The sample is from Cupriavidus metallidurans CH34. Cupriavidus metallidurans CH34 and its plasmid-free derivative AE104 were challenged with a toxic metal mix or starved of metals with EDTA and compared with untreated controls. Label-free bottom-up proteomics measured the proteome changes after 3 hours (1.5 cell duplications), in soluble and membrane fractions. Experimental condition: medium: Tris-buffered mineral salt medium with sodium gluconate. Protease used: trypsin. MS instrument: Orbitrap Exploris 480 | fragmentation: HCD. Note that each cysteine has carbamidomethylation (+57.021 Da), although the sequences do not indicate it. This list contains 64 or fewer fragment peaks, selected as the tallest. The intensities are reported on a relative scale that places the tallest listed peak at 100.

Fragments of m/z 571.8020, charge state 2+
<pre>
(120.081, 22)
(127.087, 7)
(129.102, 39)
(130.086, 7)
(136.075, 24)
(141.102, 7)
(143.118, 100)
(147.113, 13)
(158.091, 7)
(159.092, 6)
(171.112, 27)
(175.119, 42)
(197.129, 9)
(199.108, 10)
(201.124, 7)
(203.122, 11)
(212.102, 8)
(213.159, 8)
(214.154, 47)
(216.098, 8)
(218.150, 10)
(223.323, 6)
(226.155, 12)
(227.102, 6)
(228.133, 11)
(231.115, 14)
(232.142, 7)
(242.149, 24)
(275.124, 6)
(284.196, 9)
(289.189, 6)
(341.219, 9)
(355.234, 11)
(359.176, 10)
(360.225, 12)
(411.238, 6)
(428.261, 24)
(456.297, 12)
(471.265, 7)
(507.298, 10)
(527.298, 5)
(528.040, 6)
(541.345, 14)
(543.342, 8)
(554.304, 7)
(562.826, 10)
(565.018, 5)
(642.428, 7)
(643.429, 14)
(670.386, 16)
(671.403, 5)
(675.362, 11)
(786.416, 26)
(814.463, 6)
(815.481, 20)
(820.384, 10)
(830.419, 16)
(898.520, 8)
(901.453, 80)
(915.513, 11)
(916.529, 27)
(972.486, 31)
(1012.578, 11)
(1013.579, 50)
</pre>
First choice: AVAACELPGVR (prob. 99%)
PTMs: only the fixed ones | Elemental formula: C48H83N15O15S | Calculated mass: 1141.5914 Da | Precursor error: -1.7 ppm | Protein match: Oxidative stress-inducible genes activator (oxyR, Q1LJ62) | Location: 295-305 | Neutral mass: 1141.589 Da
Peaks accounted for:
<pre>
(120.081, 22) ?
(127.087, 7) ?
(129.102, 39) ?
(130.086, 7) ?
(136.075, 24) ?
(141.102, 7) ?
(143.118, 100) a2
(147.113, 13) ?
(158.091, 7) y1-NH3
(159.092, 6) ?
(171.112, 27) b2
(175.119, 42) y1
(197.129, 9) ?
(199.108, 10) ?
(201.124, 7) ?
(203.122, 11) ?
(212.102, 8) ?
(213.159, 8) ?
(214.154, 47) a3
(216.098, 8) ?
(218.150, 10) ?
(223.323, 6) ?
(226.155, 12) ?
(227.102, 6) ?
(228.133, 11) ?
(231.115, 14) ?
(232.142, 7) ?
(242.149, 24) b3
(275.124, 6) ?
(284.196, 9) ?
(289.189, 6) ?
(341.219, 9) ?
(355.234, 11) ?
(359.176, 10) ?
(360.225, 12) ?
(411.238, 6) y4-NH3
(428.261, 24) y4
(456.297, 12) ?
(471.265, 7) ?
(507.298, 10) ?
(527.298, 5) ?
(528.040, 6) ?
(541.345, 14) y5
(543.342, 8) ?
(554.304, 7) ?
(562.826, 10) ?
(565.018, 5) ?
(642.428, 7) ?
(643.429, 14) ?
(670.386, 16) y6
(671.403, 5) ?
(675.362, 11) ?
(786.416, 26) ?
(814.463, 6) ?
(815.481, 20) ?
(820.384, 10) ?
(830.419, 16) y7
(898.520, 8) ?
(901.453, 80) y8
(915.513, 11) ?
(916.529, 27) ?
(972.486, 31) y9
(1012.578, 11) ?
(1013.579, 50) ?
</pre>